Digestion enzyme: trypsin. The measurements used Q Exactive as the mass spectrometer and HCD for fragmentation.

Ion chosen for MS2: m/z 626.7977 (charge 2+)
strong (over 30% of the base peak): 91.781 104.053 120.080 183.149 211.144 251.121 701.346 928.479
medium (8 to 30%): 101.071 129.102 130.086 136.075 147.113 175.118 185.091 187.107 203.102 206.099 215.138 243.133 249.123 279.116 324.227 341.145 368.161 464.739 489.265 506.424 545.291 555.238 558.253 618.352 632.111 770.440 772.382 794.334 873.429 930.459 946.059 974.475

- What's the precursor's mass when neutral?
  1251.581 Da, i.e. (m/z − 1.00728) × 2.

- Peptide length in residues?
  Residue count: 11.

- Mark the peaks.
  147.113 y1
489.265 y4
701.346 y6
772.382 y7
873.429 y8
974.475 y9
279.116 b2
129.102 y1-H2O
130.086 y1-NH3
251.121 a2
341.145 int(PDQ)
555.238 int(PDQVD)
101.071 immonium Q
104.053 immonium M
120.080 immonium F

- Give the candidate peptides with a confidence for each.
  MFTTAPDQVDK (prob. 99%)

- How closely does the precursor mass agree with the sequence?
  By calculation the m/z is 626.7975, which means an error of +0.2 ppm.

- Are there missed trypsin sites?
  The peptide contains none.

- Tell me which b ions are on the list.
  b2.

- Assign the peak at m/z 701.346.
  Ion: y6. m/z: 701.346. Corresponds to the last 6 residues (PDQVDK), charge 1+.